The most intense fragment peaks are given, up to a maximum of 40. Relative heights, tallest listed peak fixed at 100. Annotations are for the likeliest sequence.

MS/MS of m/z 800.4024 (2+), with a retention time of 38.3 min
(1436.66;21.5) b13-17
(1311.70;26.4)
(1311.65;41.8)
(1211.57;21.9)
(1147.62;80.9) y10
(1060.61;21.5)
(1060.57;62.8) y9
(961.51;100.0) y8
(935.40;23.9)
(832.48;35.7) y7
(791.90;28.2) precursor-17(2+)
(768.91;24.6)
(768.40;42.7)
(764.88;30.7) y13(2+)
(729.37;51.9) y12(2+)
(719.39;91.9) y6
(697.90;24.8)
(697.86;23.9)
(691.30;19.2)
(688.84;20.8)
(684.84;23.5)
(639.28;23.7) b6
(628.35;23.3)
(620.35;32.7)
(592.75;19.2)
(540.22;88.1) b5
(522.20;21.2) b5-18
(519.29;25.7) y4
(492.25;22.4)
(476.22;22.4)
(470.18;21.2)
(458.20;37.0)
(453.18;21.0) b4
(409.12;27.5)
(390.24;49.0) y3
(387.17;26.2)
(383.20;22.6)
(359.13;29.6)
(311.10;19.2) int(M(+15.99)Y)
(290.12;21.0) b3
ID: AAM(+15.99)YSVEITVEKDK
Confidence: confident
Lower-ranked matches: n/a
Share of listed intensity explained: 56% | Cleavages seen: 10 of 13 | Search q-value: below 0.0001 | From protein: Paralemmin-1 (PALM, O75781) | Protein positions: 167-180 | Taxon: Homo sapiens | Neutral mass: 1598.790 Da | Order taken from the database: T9-V10, K12-K14

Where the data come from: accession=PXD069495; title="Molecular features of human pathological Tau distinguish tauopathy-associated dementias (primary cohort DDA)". The sample derives from Homo sapiens. Experimental condition: material: cerebral cortex; clinical group: Alzheimer disease; extract: sarkosyl-insoluble fraction. Enzymatic digestion was performed using trypsin. MS/MS acquired on timsTOF Pro.